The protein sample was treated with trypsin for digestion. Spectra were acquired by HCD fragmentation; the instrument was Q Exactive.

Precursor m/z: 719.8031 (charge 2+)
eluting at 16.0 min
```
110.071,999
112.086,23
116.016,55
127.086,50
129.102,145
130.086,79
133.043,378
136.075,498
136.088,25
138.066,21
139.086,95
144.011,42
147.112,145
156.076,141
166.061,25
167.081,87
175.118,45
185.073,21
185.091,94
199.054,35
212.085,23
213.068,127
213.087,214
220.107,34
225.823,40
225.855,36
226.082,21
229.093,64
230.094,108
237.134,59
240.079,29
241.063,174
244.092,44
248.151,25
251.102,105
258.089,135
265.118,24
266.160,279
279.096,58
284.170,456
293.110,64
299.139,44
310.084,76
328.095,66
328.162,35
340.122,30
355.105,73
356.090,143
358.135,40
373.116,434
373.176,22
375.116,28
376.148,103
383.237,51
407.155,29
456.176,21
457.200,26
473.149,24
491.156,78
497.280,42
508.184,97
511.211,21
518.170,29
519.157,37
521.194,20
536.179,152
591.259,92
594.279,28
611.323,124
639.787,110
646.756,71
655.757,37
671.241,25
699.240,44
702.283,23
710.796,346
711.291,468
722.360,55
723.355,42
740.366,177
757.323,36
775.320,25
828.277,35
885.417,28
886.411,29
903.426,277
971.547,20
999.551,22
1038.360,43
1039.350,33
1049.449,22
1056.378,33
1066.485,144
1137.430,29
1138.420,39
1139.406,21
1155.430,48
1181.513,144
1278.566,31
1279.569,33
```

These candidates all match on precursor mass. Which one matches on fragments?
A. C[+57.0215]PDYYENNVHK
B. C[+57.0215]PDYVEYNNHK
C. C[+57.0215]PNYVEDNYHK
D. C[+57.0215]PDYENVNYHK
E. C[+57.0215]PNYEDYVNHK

C[+57.0215]PDYYENNVHK, labeled A.

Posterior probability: 0.99
What each peak is:
ion	m/z
immonium H	110.07
y1-H2O	129.10
y1-NH3	130.09
a1	133.04
immonium Y	136.08
y1	147.11
PD-CO internal	185.09
PD internal	213.09
EN-H2O internal	226.08
NN internal	229.09
a2	230.09
VH internal	237.13
b2-H2O	240.08
EN internal	244.09
DY-CO internal	251.10
b2	258.09
YE-CO internal	265.12
y2-H2O	266.16
DY internal	279.10
y2	284.17
YE internal	293.11
NNV internal	328.16
ENN-H2O internal	340.12
b3-H2O	355.11
ENN internal	358.14
b3	373.12
PDY internal	376.15
y3	383.24
YEN internal	407.16
YYE internal	456.18
ENNV internal	457.20
y4	497.28
a4	508.18
b4-H2O	518.17
YENN internal	521.19
b4	536.18
y9²⁺	591.26
y5	611.32
y10²⁺	639.79
b10²⁺	646.76
a5	671.24
b5	699.24
prec-H2O²⁺	710.80
prec-NH3²⁺	711.29
y6-H2O	722.36
y6	740.37
b6	828.28
y7-H2O	885.42
y7-NH3	886.41
y7	903.43
b8-H2O	1038.36
b8-NH3	1039.35
b8	1056.38
y8	1066.49
b9-H2O	1137.43
b9-NH3	1138.42
b9	1155.43
y9	1181.51
y10	1278.57
y10 M+1	1279.57